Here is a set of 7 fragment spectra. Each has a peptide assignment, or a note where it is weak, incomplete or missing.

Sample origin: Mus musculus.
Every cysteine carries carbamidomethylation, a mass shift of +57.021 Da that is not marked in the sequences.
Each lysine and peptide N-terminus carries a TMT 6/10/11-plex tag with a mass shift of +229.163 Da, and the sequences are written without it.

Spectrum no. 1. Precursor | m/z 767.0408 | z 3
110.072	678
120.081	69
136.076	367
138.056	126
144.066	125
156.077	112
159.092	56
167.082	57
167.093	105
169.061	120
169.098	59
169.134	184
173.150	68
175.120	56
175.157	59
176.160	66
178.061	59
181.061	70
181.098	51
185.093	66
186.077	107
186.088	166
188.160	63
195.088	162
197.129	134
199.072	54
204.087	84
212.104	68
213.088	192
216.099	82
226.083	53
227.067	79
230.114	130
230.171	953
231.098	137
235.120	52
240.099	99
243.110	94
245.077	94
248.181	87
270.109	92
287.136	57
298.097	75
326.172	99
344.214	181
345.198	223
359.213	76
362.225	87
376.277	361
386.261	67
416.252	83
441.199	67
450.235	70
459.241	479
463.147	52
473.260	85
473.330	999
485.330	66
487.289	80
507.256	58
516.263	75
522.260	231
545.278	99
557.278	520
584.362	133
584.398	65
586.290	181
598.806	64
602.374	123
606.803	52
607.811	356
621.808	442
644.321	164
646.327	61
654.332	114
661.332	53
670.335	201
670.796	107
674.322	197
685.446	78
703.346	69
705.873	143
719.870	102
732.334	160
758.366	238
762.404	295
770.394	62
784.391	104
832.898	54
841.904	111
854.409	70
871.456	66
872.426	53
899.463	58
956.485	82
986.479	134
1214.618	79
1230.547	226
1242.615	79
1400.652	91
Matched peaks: 376.277 y1 +K, 473.330 y2 +P, 602.374 y3 +E, 762.404 y4 +C, 899.463 y5 +H, 450.235 y5 2+, 956.485 y6 +G, 344.214 b1 +N, 459.241 b2 +N(+0.98), 516.263 b3 +G, 644.321 b4 +Q, 758.366 b5 +N, 871.456 b6 +L, 986.479 b7 +D, 1230.547 b9 +ED, 1400.652 b11 +LG, 584.362 y3-H2O, 110.072 imm(H), 230.171 intact tag
Match: NN(+0.98)GQNLDEDLGHCEPK (confidence 80%); or N(+0.98)NGQNLDEDLGHCEPK (confidence 15%)
Positional isomers that this scan does not fully resolve.
Protein: GrpE protein homolog 1, mitochondrial (Grpel1, Q99LP6)
Species: Mus musculus
Neutral mass: 2298.101 Da

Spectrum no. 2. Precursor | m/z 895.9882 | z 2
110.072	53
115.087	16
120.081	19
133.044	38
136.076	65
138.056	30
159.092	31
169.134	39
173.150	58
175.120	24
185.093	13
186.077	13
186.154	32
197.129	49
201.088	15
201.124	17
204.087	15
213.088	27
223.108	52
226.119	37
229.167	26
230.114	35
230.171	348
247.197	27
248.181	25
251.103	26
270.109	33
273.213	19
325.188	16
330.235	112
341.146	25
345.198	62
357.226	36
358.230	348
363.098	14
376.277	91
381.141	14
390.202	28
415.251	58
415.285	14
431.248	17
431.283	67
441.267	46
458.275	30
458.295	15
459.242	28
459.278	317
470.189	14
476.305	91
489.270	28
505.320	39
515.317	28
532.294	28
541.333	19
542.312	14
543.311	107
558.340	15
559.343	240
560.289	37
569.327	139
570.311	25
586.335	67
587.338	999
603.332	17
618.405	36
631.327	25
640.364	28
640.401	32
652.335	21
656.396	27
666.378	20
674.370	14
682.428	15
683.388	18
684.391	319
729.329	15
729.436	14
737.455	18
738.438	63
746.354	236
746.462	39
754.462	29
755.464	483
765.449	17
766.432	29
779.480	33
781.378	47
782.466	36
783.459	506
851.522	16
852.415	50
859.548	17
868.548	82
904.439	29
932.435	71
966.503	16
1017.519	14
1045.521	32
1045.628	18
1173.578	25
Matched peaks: nothing assigned
Match: none found
Neutral mass: 1789.962 Da

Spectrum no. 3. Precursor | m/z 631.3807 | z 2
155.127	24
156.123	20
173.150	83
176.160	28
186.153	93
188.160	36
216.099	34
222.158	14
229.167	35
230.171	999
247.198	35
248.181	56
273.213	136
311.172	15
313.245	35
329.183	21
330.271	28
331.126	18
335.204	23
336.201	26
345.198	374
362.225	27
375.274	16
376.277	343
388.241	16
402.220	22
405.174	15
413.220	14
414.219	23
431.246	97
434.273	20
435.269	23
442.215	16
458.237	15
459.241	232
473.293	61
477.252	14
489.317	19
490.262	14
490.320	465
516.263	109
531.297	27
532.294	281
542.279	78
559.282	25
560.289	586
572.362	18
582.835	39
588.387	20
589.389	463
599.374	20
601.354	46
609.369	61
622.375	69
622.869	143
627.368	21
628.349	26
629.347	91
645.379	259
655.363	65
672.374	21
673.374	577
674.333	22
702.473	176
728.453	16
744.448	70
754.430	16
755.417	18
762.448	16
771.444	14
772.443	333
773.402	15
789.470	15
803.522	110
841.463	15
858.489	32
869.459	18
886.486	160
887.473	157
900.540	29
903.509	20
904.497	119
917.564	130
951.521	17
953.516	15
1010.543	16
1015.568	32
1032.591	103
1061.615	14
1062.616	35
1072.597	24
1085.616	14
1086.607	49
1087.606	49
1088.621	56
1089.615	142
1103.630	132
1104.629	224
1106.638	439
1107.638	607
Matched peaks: 376.277 y1 +K, 490.320 y2 +N, 589.389 y3 +V, 702.473 y4 +I, 803.522 y5 +T, 917.564 y6 +N, 345.198 b1 +N(+0.98), 459.241 b2 +N, 560.289 b3 +T, 673.374 b4 +I, 772.443 b5 +V, 886.486 b6 +N, 473.293 y2-NH3, 572.362 y3-NH3, 900.540 y6-NH3, 442.215 b2-NH3, 542.279 b3-H2O, 655.363 b4-H2O, 754.430 b5-H2O, 755.417 b5-NH3, 869.459 b6-NH3, 431.246 a2, 532.294 a3, 645.379 a4, 744.448 a5, 858.489 a6, 622.375 p-H2O 2+, 622.869 p-NH3 2+, 216.099 int(NT), 311.172 int(NTI-H2O), 329.183 int(NTI), 230.171 intact tag
Match: N(+0.98)NTIVNK (confidence 99%)
Protein: Lysosomal alpha-glucosidase (Gaa, P70699)
Species: Mus musculus
Neutral mass: 1260.747 Da

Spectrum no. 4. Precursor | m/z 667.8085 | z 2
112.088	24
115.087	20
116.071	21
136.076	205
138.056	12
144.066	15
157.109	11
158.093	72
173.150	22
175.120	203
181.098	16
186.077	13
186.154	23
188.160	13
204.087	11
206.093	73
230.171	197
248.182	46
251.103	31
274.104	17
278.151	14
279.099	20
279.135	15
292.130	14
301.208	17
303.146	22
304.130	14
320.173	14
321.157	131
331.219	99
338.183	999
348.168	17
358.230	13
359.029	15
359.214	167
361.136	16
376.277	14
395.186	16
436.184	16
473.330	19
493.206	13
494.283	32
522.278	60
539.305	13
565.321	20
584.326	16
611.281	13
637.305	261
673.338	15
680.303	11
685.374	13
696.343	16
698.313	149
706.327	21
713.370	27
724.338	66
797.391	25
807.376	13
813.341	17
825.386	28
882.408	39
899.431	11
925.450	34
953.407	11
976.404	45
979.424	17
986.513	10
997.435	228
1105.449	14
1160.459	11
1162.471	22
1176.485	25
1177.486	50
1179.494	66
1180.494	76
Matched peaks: 175.120 y1 +R, 338.183 y2 +Y, 611.281 y5 +TGD, 698.313 y6 +S, 813.341 y7 +N(+0.98), 976.404 y8 +Y, 359.214 b1 +E, 522.278 b2 +Y, 637.305 b3 +N(+0.98), 724.338 b4 +S, 825.386 b5 +T, 882.408 b6 +G, 997.435 b7 +D, 157.109 y1-H2O, 158.093 y1-NH3, 320.173 y2-H2O, 321.157 y2-NH3, 436.184 y3-NH3, 493.206 y4-NH3, 680.303 y6-H2O, 706.327 b4-H2O, 807.376 b5-H2O, 979.424 b7-H2O, 331.219 a1, 494.283 a2, 696.343 a4, 797.391 a5, 251.103 int(YN(+0.98)-CO), 274.104 int(TGD), 279.099 int(YN(+0.98)), 361.136 int(N(+0.98)STG), 112.088 imm(R-NH3), 136.076 imm(Y), 230.171 intact tag
Match: EYN(+0.98)STGDYR (confidence 99%)
Protein: Tetraspanin-6 (Tspan6, O70401)
Species: Mus musculus
Neutral mass: 1333.602 Da

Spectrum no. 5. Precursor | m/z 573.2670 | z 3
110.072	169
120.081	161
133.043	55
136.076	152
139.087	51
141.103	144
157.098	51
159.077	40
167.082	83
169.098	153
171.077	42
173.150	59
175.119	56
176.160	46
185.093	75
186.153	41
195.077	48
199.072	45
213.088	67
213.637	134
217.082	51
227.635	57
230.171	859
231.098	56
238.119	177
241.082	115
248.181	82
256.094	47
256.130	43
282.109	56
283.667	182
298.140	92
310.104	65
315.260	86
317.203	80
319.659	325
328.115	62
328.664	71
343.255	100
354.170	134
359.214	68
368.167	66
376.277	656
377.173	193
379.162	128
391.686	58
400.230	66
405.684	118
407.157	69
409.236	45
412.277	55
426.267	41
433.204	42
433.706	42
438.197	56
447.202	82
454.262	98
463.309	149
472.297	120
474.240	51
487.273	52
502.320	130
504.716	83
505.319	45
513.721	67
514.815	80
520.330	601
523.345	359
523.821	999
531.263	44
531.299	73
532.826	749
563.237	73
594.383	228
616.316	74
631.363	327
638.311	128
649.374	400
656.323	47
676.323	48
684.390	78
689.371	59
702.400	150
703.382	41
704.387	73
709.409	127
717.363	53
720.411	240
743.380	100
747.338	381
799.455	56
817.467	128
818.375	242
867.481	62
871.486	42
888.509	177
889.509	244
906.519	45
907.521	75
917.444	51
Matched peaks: 376.277 y1 +K, 523.345 y2 +F, 594.383 y3 +A, 709.409 y4 +D, 867.481 y6 +GT, 317.203 b1 +S, 454.262 b2 +H, 227.635 b2 2+, 638.311 b4-H3PO4, 319.659 b4-H3PO4 2+, 377.173 b5-H3PO4 2+, 405.684 b6-H3PO4 2+, 513.721 b8-H3PO4 2+, 426.267 a2, 110.072 imm(H), 120.081 imm(F), 230.171 intact tag
Match: SHS(+79.97)DN(+0.98)GTDAFK (confidence 98%)
Protein: Sorbin and SH3 domain-containing protein 2 (Sorbs2, Q3UTJ2)
Species: Mus musculus
Neutral mass: 1716.779 Da

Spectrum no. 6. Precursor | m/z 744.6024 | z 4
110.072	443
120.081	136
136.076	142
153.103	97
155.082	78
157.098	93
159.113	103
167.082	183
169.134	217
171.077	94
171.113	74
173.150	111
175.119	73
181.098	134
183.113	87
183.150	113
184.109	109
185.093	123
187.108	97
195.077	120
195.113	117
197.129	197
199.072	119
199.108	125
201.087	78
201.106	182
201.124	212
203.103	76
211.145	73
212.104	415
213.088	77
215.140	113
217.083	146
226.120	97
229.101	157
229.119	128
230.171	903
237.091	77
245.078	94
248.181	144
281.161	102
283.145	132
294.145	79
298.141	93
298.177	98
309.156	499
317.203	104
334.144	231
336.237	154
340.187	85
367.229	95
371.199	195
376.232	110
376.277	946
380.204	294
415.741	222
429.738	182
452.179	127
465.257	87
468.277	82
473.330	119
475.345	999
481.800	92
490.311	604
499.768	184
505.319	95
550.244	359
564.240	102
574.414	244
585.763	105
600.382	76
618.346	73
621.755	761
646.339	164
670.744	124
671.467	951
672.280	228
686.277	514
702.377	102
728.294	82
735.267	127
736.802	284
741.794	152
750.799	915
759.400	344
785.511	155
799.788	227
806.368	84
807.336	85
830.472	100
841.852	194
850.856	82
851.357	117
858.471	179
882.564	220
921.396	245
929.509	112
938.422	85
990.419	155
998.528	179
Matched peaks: 376.277 y1 +K, 475.345 y2 +V, 574.414 y3 +V, 671.467 y4 +P, 336.237 y4 2+, 785.511 y5 +N, 882.564 y6 +P, 490.311 y7 2+ +P, 317.203 b1 +S, 646.339 b4 +NSQ, 806.368 b5 +C, 921.396 b6 +D, 670.744 b9 2+ +S(+79.97)HD, 735.267 b10 2+ +E, 799.788 b11 2+ +E, 481.800 y7-NH3 2+, 990.419 b7-H3PO4, 564.240 b8-H3PO4 2+, 621.755 b9-H3PO4 2+, 686.277 b10-H3PO4 2+, 750.799 b11-H3PO4 2+, 807.336 b12-H3PO4 2+, 850.856 b13-H3PO4 2+, 618.346 a4, 157.098 int(SP-CO), 167.082 int(SP-H2O), 169.134 int(PV-CO), 171.113 int(PT-CO), 181.098 int(PT-H2O), 183.113 int(IS-H2O), 184.109 int(PN-CO), 185.093 int(SP), 195.113 int(PP), 197.129 int(PV), 199.108 int(PT), 201.124 int(IS), 212.104 int(PN), 217.083 int(DE-CO), 245.078 int(DE), 298.177 int(ISP), 309.156 int(PPN), 110.072 imm(H), 230.171 intact tag, 851.357 b13-H3PO4 2+ M+1
Match: SNSQCDS(+79.97)HDEEISPTPPNPVVK (confidence 98%)
Protein: cAMP-dependent protein kinase type I-beta regulatory subunit (Prkar1b, P12849)
Species: Mus musculus
Neutral mass: 2974.380 Da

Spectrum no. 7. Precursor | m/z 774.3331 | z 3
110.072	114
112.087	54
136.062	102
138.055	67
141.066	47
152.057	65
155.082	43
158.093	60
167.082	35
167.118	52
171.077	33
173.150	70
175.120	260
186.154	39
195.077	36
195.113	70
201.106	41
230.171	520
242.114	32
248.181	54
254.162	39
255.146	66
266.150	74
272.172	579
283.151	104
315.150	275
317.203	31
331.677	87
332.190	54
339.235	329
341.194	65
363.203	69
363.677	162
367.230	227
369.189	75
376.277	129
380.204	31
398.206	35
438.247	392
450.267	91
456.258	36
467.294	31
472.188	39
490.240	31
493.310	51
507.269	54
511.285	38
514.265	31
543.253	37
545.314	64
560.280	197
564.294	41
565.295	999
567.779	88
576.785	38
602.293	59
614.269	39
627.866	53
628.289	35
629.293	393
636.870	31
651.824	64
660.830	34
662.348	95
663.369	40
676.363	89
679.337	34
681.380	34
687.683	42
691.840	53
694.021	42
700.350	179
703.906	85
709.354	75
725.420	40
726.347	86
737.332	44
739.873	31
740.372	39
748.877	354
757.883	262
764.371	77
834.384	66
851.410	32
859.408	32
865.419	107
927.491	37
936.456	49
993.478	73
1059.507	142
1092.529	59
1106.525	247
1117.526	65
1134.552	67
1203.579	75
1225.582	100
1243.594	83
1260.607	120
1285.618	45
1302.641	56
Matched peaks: 175.120 y1 +R, 272.172 y2 +P, 367.230 b1 +H, 514.265 b2 +M(+15.99), 629.293 b3 +D, 315.150 b3 2+, 726.347 b4 +P, 363.677 b4 2+, 158.093 y1-NH3, 254.162 y2-H2O, 255.146 y2-NH3, 341.194 y3-H3PO4, 438.247 y4-H3PO4, 450.267 b2-CH4SO, 565.295 b3-CH4SO, 662.348 b4-CH4SO, 927.491 b7-CH4SO, 339.235 a1, 266.150 int(PPA), 363.203 int(PPPA), 472.188 int(PMQD), 628.289 int(PMQDR), 110.072 imm(H), 112.087 imm(R-NH3), 230.171 intact tag
Match: HM(+15.99)DPPPAPMQDRS(+79.97)PS(+79.97)PR (confidence 99%)
Protein: Microtubule-associated protein 1B (Map1b, P14873)
Species: Mus musculus
Neutral mass: 2319.977 Da